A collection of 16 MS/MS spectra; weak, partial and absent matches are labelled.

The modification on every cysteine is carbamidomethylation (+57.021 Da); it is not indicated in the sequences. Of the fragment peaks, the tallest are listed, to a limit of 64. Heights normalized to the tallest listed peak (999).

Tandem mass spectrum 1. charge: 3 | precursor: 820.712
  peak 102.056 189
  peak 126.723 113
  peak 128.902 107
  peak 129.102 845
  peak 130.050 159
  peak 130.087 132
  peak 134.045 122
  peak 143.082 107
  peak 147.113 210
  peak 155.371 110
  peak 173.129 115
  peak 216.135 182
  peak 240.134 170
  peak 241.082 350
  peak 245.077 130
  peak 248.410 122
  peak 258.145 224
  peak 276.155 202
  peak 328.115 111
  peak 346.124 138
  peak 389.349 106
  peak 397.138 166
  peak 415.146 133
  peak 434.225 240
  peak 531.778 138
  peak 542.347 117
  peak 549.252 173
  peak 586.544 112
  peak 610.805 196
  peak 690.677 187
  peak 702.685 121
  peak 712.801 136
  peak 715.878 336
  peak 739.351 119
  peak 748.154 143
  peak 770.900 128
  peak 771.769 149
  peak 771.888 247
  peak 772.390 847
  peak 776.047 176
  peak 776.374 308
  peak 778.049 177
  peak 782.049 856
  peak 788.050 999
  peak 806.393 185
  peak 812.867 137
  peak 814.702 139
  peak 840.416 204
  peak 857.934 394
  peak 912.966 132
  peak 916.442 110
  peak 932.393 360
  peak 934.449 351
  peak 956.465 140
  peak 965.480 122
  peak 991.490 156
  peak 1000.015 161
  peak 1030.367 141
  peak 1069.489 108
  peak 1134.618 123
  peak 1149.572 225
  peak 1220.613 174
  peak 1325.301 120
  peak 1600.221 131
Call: (ac)-SESSSKSS(ph)QPLASKQEKDGTEK (50%); else (ac)-SESSSKS(ph)SQPLASKQEKDGTEK (45%)
Same sequence; the site is what is uncertain.
Annotation for the leading candidate:
a1+: 102.06
y1-H2O+: 129.10
b1+: 130.05
y1-NH3+: 130.09
y1+: 147.11
int. SK: 216.14
b2-H2O+: 241.08
y2-H2O+: 258.15
y2+: 276.16
b3-H2O+: 328.12
b3+: 346.12
b4-H2O+: 415.15
y4+: 434.23
y9++: 531.78
y5+: 549.25
y11++: 610.81
y13++: 715.88
y14-H2O++: 770.90
parent-H3PO4+++: 788.05
y7+: 806.39
parent-H2O+++: 814.70
y16-H3PO4++: 857.93
y8-H2O+: 916.44
b9-H3PO4+: 932.39
y8+: 934.45
b9+: 1030.37
y10+: 1149.57
y11+: 1220.61

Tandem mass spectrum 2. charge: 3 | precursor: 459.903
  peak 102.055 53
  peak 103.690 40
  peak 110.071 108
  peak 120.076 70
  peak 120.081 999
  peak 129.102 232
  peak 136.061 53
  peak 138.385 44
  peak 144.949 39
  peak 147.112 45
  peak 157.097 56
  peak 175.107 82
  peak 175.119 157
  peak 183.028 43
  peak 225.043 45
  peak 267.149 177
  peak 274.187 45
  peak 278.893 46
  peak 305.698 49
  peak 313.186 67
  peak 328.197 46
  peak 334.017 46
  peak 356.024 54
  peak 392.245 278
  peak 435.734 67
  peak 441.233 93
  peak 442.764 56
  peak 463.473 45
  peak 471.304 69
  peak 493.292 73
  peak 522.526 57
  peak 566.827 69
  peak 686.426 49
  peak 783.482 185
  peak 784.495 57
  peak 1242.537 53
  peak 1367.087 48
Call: FFTTPSKS(ph)VRK (80%); else FFTTPS(ph)KSVRK (15%)
Same sequence; the site is what is uncertain.
Annotation for the leading candidate:
imm(F): 120.08
y1-H2O+: 129.10
y1+: 147.11
a2+: 267.15
int. PSK: 313.19
y7-H3PO4++: 392.25
y7++: 441.23
y8-H3PO4++: 442.76
y4-H3PO4+: 471.30
y9-H3PO4++: 493.29
y10-H3PO4++: 566.83
y6-H3PO4+: 686.43
y7-H3PO4+: 783.48
y7-H3PO4+ isotope: 784.50

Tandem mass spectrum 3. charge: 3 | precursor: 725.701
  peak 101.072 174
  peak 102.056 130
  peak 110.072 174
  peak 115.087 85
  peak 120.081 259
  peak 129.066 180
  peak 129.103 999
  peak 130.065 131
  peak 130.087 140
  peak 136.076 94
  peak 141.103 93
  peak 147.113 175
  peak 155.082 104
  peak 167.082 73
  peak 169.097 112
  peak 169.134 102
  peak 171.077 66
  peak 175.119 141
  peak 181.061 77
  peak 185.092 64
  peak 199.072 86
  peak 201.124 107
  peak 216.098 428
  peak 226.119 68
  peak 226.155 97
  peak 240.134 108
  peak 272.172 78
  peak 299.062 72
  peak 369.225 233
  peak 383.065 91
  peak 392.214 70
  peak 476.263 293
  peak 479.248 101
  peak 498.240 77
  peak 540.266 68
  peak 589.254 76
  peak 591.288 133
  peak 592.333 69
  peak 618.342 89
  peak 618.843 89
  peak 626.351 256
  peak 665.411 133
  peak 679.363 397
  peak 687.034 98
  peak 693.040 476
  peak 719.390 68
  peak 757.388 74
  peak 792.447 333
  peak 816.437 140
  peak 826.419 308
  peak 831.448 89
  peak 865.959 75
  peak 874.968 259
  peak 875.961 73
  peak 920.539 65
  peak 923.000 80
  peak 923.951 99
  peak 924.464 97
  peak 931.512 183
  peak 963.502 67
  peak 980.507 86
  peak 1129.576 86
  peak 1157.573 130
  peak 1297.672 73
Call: TNLSGRQS(ph)PSFKLSLSSGTK (98%)
Matched intensity: 59% | Bond coverage: 11 of 19
Annotation:
imm(Q): 101.07
imm(F): 120.08
y1-H2O+: 129.10
y1-NH3+: 130.09
y1+: 147.11
int. PS-H2O: 167.08
int. PS: 185.09
b2-NH3+: 199.07
int. LS: 201.12
b2+: 216.10
y4+: 392.21
y5+: 479.25
y6+: 592.33
y12++: 626.35
y7+: 679.36
parent-H3PO4+++: 693.04
b7+: 757.39
y8+: 792.45
b8-H3PO4+: 826.42
y16-H3PO4++: 831.45
y17-H3PO4++: 874.97
y9+: 920.54
y17++: 923.95
y17++ isotope: 924.46
y18-H3PO4++: 931.51
y18++: 980.51
b11-H3PO4+: 1157.57

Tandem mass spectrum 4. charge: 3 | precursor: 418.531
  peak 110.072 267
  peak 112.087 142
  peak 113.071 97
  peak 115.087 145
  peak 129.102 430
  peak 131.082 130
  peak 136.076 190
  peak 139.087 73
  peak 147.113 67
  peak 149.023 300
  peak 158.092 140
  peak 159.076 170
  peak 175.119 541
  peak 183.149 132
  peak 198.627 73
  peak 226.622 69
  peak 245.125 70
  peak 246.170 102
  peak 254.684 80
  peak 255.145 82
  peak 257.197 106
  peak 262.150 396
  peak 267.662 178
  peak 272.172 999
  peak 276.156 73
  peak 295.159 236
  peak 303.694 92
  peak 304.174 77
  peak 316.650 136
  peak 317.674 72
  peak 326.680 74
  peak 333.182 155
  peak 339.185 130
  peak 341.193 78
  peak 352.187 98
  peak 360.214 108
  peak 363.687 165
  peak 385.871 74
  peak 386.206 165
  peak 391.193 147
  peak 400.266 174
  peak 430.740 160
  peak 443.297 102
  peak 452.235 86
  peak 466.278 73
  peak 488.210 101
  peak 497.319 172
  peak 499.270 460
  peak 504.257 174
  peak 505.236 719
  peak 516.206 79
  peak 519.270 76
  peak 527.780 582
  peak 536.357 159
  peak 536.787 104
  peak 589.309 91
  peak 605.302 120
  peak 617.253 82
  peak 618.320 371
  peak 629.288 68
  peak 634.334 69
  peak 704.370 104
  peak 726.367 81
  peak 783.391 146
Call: TGHRVTYS(ph)PR (99%)
Matched intensity: 43% | Bond coverage: 6 of 9
Annotation:
imm(H): 110.07
imm(R-NH3): 112.09
a2+: 131.08
imm(Y): 136.08
y1-NH3+: 158.09
b2+: 159.08
y1+: 175.12
b4++: 226.62
y2-NH3+: 255.15
y2+: 272.17
b5++: 276.16
b6-H2O++: 317.67
b6++: 326.68
y3-H3PO4+: 341.19
parent-H3PO4+++: 385.87
y7-H3PO4++: 430.74
b4+: 452.24
y8-H3PO4++: 499.27
y4-H3PO4+: 504.26
y9-H3PO4++: 527.78
y5-H3PO4+: 605.30
y6-H3PO4+: 704.37

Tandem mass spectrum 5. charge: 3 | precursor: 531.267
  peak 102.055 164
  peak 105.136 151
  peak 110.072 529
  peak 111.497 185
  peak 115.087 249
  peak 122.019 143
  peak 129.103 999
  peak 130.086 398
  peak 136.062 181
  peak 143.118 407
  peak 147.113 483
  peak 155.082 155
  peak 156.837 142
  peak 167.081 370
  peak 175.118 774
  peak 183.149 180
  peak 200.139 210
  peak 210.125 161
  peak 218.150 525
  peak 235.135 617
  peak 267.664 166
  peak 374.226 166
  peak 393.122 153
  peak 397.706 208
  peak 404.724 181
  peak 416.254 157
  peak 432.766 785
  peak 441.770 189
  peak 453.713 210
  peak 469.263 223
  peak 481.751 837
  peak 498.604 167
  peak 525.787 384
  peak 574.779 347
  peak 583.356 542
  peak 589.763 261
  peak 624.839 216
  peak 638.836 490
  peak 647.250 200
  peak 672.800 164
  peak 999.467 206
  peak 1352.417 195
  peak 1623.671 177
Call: no reliable match

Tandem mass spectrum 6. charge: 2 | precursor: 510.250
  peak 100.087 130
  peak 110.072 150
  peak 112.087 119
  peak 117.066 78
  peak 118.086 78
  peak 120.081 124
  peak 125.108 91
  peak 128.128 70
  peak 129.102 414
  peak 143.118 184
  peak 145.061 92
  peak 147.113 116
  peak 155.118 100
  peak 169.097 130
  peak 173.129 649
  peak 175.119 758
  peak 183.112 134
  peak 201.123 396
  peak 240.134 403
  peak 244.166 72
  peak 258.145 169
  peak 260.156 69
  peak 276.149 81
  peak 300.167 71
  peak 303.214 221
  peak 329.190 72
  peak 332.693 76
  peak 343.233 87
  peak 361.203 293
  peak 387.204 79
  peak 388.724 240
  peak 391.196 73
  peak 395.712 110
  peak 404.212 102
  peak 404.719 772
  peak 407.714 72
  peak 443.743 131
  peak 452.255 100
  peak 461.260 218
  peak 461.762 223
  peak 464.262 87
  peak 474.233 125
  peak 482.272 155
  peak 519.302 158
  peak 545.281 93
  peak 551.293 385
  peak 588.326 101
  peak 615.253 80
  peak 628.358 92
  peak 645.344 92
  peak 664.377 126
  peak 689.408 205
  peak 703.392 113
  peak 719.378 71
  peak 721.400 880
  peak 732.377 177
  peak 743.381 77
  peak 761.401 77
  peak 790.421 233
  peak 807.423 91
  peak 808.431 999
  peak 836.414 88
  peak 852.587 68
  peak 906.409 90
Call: SLPPSS(ph)PVR (55%); else SLPPS(ph)SPVR (40%)
Same sequence; the site is what is uncertain.
Annotation for the leading candidate:
imm(R-NH3): 112.09
a2+: 173.13
y1+: 175.12
b2-H2O+: 183.11
b2+: 201.12
y7-H3PO4++: 361.20
parent-H3PO4++: 461.26
parent-H3PO4++ isotope: 461.76
b5-H2O+: 464.26
b5+: 482.27
b6-H3PO4+: 551.29
y7-H3PO4+: 721.40

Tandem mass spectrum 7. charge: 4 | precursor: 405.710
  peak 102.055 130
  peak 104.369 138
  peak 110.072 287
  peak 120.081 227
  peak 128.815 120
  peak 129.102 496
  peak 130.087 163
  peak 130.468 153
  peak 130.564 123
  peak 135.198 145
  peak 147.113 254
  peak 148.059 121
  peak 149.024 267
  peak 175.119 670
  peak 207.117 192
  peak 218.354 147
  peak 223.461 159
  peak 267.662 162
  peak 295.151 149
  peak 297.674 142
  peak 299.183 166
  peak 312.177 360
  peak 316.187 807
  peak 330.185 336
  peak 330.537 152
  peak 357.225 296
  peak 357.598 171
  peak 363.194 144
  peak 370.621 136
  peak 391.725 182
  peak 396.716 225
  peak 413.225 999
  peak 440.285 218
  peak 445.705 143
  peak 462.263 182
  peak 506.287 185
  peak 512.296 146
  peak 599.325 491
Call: unassigned

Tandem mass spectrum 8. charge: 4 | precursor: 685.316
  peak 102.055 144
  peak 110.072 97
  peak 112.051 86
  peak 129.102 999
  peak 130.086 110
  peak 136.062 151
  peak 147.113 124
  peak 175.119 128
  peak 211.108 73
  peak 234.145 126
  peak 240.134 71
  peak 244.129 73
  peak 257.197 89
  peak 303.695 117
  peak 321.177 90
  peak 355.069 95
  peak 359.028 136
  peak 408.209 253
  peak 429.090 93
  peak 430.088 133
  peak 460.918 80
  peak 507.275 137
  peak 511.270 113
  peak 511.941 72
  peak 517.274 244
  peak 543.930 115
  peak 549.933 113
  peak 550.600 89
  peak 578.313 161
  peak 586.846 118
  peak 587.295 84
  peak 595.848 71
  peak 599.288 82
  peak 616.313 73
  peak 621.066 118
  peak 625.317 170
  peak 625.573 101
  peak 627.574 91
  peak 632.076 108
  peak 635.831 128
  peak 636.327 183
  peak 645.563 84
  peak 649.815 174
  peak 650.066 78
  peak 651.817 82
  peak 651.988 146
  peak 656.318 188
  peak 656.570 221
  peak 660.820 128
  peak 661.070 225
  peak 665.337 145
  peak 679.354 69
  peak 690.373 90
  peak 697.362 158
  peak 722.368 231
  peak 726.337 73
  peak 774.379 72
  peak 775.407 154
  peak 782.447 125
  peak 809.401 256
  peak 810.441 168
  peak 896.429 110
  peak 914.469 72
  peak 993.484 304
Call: ERPVQSLKTS(ph)RDTS(ph)PSSGSAVSSSK (35%); else ERPVQSLKT(ph)SRDTS(ph)PSSGSAVSSSK (30%); else ERPVQSLKTS(ph)RDT(ph)SPSSGSAVSSSK (10%); else ERPVQSLKT(ph)SRDT(ph)SPSSGSAVSSSK (10%)
Same sequence; the site is what is uncertain.
Annotation for the leading candidate:
a1+: 102.06
y1-H2O+: 129.10
y1-NH3+: 130.09
y1+: 147.11
y2+: 234.15
y3+: 321.18
y4+: 408.21
y5+: 507.28
y6+: 578.31
parent-H3PO4++++: 660.82
parent-H3PO4++++ isotope: 661.07
b6-H2O+: 679.35
b12-H3PO4++: 690.37
b6+: 697.36
y8+: 722.37
a7+: 782.45
y9+: 809.40
b7+: 810.44
y10+: 896.43
y11+: 993.48

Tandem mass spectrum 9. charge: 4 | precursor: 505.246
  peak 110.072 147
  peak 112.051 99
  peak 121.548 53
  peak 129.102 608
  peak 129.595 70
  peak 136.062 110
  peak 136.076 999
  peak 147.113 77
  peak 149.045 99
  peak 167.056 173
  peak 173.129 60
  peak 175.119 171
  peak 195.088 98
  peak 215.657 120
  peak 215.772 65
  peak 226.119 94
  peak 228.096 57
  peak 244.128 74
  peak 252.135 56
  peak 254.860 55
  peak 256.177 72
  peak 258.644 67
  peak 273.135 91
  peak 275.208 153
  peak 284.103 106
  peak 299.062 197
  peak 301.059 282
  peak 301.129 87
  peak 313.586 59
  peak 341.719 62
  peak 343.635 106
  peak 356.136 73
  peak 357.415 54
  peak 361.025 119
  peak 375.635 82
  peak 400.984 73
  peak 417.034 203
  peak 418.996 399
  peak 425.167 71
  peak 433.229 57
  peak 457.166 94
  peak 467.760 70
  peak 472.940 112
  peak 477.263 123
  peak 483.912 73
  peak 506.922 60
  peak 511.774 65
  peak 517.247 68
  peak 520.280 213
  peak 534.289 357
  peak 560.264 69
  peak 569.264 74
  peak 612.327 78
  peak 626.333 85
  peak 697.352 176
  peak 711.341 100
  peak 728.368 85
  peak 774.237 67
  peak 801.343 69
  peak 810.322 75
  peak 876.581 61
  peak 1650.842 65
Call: RVQSEEKLS(ph)PSYGSDKK (45%); else RVQS(ph)EEKLSPSYGSDKK (45%)
Same sequence; the site is what is uncertain.
Annotation for the leading candidate:
y1-H2O+: 129.10
y2-NH3++: 129.60
imm(Y): 136.08
y1+: 147.11
b2+: 256.18
y5-H2O++: 258.64
y2+: 275.21
y4+: 477.26
b9-H3PO4++: 520.28
y5+: 534.29
b9-H2O++: 560.26
b9++: 569.26
b11-H3PO4++: 612.33
y6+: 697.35
b6-H2O+: 711.34

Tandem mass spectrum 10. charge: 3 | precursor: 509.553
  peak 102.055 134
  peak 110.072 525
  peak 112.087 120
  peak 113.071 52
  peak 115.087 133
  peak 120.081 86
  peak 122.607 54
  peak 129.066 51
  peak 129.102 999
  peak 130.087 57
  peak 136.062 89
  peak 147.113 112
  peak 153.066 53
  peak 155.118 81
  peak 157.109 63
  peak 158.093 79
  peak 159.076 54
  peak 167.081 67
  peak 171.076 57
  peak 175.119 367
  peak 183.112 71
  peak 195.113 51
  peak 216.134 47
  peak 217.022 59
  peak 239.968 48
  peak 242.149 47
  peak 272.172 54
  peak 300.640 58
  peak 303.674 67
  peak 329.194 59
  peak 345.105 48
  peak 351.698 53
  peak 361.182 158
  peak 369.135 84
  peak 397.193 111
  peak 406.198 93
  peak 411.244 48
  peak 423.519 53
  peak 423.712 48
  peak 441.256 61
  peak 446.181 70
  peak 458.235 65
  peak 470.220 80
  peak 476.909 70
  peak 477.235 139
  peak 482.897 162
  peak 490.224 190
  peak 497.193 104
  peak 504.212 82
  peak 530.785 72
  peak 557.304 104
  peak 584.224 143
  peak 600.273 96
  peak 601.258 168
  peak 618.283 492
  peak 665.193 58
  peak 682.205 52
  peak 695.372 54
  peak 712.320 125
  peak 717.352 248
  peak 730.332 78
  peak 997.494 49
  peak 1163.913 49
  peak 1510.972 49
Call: no confident match

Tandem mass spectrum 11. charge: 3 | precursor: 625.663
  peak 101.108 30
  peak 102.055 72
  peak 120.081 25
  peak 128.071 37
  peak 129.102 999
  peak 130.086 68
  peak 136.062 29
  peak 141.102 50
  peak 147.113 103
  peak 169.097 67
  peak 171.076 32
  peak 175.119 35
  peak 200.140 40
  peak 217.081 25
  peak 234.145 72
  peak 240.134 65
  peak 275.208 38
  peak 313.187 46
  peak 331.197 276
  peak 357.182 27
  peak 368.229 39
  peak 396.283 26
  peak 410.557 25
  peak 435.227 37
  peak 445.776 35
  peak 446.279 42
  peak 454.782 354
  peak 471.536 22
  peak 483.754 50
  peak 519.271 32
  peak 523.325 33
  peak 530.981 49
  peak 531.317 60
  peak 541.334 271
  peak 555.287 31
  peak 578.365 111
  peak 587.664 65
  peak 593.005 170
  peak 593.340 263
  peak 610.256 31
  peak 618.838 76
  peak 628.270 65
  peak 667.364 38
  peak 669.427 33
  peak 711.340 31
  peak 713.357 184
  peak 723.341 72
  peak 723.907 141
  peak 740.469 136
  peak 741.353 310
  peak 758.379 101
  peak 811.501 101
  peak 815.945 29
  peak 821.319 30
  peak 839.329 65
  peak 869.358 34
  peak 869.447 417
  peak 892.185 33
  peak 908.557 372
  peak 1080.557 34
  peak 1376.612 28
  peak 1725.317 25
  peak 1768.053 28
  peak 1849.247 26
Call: ADS(ph)RESLKPAAKPLPSK (60%); else ADSRES(ph)LKPAAKPLPSK (40%)
Same sequence; the site is what is uncertain.
Annotation for the leading candidate:
imm(K): 101.11
imm(E): 102.06
y1-H2O+: 129.10
y1-NH3+: 130.09
int. PA-CO: 141.10
y1+: 147.11
int. PA: 169.10
int. AK: 200.14
int. ES: 217.08
y2+: 234.15
int. PAA: 240.13
y3-H2O+: 313.19
y3+: 331.20
int. KPAA: 368.23
b8-H3PO4++: 435.23
y9-H2O++: 445.78
y9++: 454.78
b9-H3PO4++: 483.75
b10-H3PO4++: 519.27
y5-H2O+: 523.33
y5+: 541.33
int. PAAKPL: 578.37
parent-H3PO4+++: 593.01
parent-H3PO4+++ isotope: 593.34
b12-H3PO4++: 618.84
b6-H3PO4+: 628.27
b13-H3PO4++: 667.36
y6+: 669.43
b14-H3PO4++: 723.91
y7+: 740.47
b7-H3PO4+: 741.35
y8+: 811.50
b16-H3PO4++: 815.95
b7-H2O+: 821.32
b7+: 839.33
b8-H3PO4+: 869.45
y9+: 908.56

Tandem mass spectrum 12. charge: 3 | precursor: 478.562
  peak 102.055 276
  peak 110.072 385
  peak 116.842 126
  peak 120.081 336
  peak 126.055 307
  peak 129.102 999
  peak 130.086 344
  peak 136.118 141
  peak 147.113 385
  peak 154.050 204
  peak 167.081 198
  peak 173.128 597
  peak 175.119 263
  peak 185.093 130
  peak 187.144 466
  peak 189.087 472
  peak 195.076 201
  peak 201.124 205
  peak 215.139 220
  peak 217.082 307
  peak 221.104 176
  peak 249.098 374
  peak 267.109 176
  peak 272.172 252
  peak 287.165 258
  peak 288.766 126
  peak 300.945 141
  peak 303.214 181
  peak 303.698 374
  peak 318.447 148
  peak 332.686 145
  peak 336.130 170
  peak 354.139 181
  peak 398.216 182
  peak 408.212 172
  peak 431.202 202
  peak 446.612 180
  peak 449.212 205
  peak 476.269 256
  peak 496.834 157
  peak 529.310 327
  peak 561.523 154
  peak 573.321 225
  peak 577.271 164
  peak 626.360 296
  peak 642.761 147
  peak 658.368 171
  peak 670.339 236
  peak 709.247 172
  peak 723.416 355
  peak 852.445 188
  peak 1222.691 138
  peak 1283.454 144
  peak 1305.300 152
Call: EHSLQVS(ph)PSLEK (90%)
Matched intensity: 33% | Bond coverage: 5 of 11
Annotation:
a1+: 102.06
imm(H): 110.07
y1-H2O+: 129.10
y1-NH3+: 130.09
y1+: 147.11
b2-H2O+: 249.10
b2+: 267.11
y5++: 287.17
b3-H2O+: 336.13
b3+: 354.14
b4-H2O+: 449.21
y4+: 476.27
y5+: 573.32
b5-H2O+: 577.27

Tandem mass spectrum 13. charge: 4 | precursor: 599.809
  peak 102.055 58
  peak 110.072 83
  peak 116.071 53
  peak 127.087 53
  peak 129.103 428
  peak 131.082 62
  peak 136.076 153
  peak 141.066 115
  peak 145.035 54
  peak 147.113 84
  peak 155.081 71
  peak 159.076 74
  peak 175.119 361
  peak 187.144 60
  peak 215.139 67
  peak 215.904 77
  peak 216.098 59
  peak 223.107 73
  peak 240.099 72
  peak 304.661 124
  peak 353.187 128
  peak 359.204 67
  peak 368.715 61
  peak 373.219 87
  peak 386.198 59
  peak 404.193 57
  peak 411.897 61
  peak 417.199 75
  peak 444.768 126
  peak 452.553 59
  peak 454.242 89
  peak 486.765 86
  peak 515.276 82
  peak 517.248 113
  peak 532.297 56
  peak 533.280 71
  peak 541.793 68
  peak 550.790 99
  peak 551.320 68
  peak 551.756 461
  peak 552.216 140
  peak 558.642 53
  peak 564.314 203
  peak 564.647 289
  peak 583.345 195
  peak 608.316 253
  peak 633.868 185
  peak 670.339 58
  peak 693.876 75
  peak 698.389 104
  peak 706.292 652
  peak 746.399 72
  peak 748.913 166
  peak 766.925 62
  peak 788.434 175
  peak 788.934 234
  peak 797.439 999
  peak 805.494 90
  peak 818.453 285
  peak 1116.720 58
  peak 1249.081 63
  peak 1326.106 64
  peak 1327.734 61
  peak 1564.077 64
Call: no peptide assigned

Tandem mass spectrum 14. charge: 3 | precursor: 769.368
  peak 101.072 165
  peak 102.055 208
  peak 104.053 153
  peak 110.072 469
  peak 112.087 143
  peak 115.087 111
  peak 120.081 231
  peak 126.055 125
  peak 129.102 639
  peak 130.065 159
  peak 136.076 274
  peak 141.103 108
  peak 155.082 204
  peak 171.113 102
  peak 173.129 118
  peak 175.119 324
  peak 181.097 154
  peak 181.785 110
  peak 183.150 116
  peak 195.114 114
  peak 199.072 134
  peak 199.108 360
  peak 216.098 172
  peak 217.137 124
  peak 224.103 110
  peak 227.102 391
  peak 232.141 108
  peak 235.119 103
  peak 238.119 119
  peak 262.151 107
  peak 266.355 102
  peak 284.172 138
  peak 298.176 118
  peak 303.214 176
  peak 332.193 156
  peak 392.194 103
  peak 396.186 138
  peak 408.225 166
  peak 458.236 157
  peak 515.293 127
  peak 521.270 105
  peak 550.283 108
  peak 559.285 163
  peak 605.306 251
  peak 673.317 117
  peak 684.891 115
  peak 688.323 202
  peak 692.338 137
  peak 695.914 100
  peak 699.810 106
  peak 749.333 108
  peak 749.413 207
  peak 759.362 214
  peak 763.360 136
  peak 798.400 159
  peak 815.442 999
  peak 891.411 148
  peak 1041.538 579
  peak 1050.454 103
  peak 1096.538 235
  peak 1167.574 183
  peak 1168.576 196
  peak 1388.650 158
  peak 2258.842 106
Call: no peptide assigned

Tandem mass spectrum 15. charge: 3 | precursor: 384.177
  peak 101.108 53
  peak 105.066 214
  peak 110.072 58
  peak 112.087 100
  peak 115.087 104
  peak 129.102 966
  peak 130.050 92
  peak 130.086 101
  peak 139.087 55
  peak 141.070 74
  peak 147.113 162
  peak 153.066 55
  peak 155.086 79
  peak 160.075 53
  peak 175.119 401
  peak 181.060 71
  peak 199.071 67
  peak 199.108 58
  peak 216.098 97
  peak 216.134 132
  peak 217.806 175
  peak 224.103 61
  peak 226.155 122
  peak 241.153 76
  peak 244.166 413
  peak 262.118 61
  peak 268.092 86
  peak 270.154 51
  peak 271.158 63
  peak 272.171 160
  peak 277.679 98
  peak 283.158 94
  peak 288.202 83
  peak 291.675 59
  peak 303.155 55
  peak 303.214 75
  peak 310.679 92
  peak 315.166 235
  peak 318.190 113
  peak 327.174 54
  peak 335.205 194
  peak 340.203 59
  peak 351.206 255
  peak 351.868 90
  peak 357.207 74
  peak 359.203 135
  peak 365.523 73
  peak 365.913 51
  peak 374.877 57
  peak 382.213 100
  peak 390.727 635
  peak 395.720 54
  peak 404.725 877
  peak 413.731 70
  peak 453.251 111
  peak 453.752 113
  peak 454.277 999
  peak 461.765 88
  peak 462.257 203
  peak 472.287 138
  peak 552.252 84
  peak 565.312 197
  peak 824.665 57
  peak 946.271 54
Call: unassigned

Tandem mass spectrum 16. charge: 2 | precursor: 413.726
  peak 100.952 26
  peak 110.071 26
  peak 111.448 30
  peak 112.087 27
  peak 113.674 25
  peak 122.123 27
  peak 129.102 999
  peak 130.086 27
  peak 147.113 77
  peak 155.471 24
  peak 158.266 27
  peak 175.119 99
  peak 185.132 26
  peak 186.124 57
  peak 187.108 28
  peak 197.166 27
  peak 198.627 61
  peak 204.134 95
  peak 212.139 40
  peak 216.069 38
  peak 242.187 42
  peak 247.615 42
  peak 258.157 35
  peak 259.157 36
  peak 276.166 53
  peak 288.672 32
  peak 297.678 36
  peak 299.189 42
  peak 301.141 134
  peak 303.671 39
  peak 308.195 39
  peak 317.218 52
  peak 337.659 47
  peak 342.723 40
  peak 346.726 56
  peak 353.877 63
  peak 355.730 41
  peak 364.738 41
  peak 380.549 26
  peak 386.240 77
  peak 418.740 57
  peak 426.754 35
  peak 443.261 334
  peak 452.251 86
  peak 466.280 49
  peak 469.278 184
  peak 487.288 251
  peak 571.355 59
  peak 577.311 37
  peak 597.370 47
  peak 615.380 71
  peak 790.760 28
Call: LKTS(ph)LGK (80%); else LKT(ph)SLGK (15%)
Same sequence; the site is what is uncertain.
Annotation for the leading candidate:
y1-H2O+: 129.10
y1-NH3+: 130.09
y1+: 147.11
y2-H2O+: 186.12
y2-NH3+: 187.11
y2+: 204.13
b2+: 242.19
y6-H3PO4++: 308.20
y3+: 317.22
parent-H3PO4++: 364.74
y4-H3PO4+: 386.24
y5-H3PO4+: 487.29
y6-H3PO4+: 615.38

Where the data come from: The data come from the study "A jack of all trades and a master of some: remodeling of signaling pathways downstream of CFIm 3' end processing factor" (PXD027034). Sample origin: Homo sapiens. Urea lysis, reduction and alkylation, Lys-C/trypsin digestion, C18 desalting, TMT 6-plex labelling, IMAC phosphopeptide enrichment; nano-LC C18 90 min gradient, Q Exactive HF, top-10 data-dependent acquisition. Spectrometer: Q Exactive HF.